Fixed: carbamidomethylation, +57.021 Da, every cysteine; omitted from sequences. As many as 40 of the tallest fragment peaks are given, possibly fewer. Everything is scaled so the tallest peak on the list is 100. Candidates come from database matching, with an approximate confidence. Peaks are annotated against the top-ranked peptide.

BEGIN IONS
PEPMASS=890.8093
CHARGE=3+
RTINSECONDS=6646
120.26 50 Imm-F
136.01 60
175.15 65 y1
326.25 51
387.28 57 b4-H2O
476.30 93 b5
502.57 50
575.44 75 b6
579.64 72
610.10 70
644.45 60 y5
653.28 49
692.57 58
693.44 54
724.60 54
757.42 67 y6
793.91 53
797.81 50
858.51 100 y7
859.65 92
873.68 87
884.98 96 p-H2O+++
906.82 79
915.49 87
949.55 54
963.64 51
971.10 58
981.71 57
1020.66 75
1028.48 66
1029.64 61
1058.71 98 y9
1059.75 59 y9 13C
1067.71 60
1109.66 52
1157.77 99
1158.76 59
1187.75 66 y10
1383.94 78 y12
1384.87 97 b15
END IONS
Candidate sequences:
- (+42.01)-GASFAVADATLLGAPVESLTLNQQVR	doubtful

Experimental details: The sample was obtained from Arabidopsis thaliana. The digesting enzyme was trypsin. MS used: Orbitrap Fusion. Fragments were measured at unit resolution, so match them within 0.5 m/z.